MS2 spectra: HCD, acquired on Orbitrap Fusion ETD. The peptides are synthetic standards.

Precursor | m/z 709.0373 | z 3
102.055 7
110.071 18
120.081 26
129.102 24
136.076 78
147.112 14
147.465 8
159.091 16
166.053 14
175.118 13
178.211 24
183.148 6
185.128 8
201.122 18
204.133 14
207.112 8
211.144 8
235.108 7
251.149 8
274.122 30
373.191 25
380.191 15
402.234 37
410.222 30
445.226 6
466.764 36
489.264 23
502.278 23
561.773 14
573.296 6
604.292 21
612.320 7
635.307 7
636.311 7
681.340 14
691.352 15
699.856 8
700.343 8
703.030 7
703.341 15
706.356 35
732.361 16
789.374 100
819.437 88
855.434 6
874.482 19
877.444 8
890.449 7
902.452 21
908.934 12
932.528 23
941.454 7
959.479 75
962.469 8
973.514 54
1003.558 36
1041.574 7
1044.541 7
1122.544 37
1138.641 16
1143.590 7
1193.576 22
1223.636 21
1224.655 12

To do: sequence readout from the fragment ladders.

For precursor m/z 709.0373 and charge 3+: neutral mass 2124.090 Da.

Start at 19.018 (water plus a proton) and follow the y series from the C-terminus:
y1 147.112: +128.094 = K
y2 204.133: +57.021 = G
y4 402.234: +198.101 = a gap that fits P + T (order open)
y5 489.264: +87.030 = S
y6 604.292: +115.028 = D
y7 732.361: +128.069 = Q
y8 789.374: +57.013 = G
y9 902.452: +113.078 = L/I
y10 959.479: +57.027 = G
y11 1122.544: +163.065 = Y
y12 1193.576: +71.032 = A
Going from the last y ion to the whole peptide (MH+): 931.52 = unidentified residues

b series from the N-terminal end, starting value H+ (1.007):
b2 251.149: +250.142 = a gap that fits H + L/I (order open)
b3 380.191: +129.042 = E
b 635.307: +255.116 = unidentified residues
b 706.356: +71.049 = A
b 819.437: +113.081 = L/I
b 932.528: +113.091 = L/I
b 1003.558: +71.030 = A
b 1223.636: +220.078 = a gap that fits G + Y (order open)

These steps get as far as <gap 250.142>E<gap 255.116>ALLAYGLGQDS<gap 198.101>GK, leaving the gaps open. Read L as L or I.

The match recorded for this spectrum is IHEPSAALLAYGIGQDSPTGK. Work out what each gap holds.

- IH: calculated 250.143, observed 250.142
- PSA: calculated 255.122, observed 255.116
- PT: calculated 198.100, observed 198.101
The whole peptide comes to 2124.085 Da, against 2124.090 measured.

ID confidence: 0.99
Ion assignments:
ion	m/z
imm(E)	102.055
imm(H)	110.071
y1-H2O	129.102
imm(Y)	136.076
y1	147.112
internal-AL	185.128
y2	204.133
internal-AY-CO	207.112
internal-AY	235.108
b2	251.149
b3	380.191
y4	402.234
b8++	410.222
b9++	466.764
y5	489.264
b10++	502.278
y11++	561.773
y6	604.292
b12++	612.320
b6	635.307
parent-H2O+++	703.030
b7	706.356
y7	732.361
y8	789.374
b8	819.437
y9	902.452
b9	932.528
y10-H2O	941.454
y10	959.479
b10	1003.558
y11	1122.544
y12	1193.576
b12	1223.636
b12 iso1	1224.655